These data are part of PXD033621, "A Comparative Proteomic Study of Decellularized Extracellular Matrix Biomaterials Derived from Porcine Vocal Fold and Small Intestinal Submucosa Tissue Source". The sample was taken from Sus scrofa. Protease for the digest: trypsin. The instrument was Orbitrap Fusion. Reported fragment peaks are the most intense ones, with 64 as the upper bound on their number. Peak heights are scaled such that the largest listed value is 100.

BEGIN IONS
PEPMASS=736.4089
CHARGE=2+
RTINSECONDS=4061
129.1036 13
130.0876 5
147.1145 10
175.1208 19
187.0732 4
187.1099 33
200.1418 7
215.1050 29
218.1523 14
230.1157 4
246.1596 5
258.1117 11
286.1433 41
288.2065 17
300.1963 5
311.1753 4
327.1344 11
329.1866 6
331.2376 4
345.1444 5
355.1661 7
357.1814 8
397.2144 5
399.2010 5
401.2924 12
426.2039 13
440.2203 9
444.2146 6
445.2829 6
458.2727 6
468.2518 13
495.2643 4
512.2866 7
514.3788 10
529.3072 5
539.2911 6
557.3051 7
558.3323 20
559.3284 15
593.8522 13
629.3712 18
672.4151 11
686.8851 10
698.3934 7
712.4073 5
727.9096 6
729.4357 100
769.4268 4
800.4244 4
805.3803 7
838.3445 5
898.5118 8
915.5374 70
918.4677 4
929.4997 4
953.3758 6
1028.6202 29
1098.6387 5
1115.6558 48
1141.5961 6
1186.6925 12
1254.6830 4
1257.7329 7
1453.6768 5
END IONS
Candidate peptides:
1. VDAASLK[Carboxymethyl]GLNNLAK (prob. 75%)
Measured neutral mass: 1470.803 Da
Assigned peaks:
729.4357	y7
915.5374	y8
1115.6558	y10
286.1433	b3
187.1099	a2
1028.6202	y9
215.1050	b2
558.3323	y10++
629.3712	y12++
559.3284	y5
218.1523	y2
593.8522	y11++
426.2039	b5-H2O
129.1036	y1-H2O
1186.6925	y11
672.4151	y6
258.1117	DAA internal
147.1145	y1
686.8851	y13++
898.5118	y8-NH3
357.1814	b4
1257.7329	y12
200.1418	y2-H2O
557.3051	b6
539.2911	b6-H2O
329.1866	a4
1141.5961	b11
444.2146	b5
727.9096	precursor-NH3++
458.2727	y8++
445.2829	y4
712.4073	y7-NH3
345.1444	DAAS internal
300.1963	LK[Carboxymethyl] internal
399.2010	GLNN internal
130.0876	y1-NH3
529.3072	a6
1098.6387	y10-NH3
187.0732	DA internal
230.1157	AAS internal
1254.6830	b12
331.2376	y3
800.4244	b8